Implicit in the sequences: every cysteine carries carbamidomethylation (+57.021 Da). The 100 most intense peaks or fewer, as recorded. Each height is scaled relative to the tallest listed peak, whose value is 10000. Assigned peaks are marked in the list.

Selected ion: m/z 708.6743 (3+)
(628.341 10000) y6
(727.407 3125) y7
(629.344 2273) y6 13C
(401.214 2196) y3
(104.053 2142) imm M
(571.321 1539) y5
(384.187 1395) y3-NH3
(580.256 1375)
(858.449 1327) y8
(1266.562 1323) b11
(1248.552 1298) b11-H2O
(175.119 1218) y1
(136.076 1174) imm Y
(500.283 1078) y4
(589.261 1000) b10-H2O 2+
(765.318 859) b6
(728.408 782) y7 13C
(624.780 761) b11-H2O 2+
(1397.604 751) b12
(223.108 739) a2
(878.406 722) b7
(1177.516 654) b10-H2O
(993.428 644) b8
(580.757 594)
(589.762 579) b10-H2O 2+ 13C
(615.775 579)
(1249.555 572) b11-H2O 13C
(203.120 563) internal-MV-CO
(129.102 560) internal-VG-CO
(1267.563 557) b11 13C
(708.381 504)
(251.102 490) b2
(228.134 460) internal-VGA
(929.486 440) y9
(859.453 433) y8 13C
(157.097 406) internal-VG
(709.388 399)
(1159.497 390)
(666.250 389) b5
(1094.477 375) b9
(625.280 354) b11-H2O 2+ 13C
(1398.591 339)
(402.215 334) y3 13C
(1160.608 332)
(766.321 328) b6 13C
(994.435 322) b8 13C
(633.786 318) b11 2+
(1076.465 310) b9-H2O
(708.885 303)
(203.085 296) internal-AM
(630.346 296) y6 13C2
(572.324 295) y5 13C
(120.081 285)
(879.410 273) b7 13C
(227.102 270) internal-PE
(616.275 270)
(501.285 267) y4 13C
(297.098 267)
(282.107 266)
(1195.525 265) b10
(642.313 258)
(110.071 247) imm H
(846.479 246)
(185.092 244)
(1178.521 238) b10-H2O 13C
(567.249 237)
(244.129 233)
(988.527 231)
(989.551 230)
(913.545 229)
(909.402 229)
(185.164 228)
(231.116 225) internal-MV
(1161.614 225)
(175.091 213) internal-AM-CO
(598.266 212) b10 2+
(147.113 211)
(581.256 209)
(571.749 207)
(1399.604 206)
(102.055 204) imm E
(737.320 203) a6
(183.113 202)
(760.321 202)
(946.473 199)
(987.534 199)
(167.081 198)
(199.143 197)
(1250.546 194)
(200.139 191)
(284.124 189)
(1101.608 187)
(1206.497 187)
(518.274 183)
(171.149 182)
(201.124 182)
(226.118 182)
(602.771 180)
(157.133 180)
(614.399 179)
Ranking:
1. SYYDHVLDTTAMVGAVPER [very strong]
Modifications: none
Elemental formula: C93H142N24O31S
Calculated monoisotopic mass: 2122.9994 Da
Error: +0.8 ppm
Matched intensity: 79%
Bond coverage: 14 of 18
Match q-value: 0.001
Peptide ends: one end was not made by the enzyme

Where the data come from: Organism: Marchantia polymorpha. Recorded for this sample: run type: fraction series; material: thallus with rhizoids; pooled conditions: Tak-1, Tak-2, Mpfer-1, Mpmri-1; extract: strong cation exchange fractionation; fraction: SCX fraction 8. Proteins were subjected to digestion with trypsin. Instrument: Q Exactive Plus; fragmentation: HCD.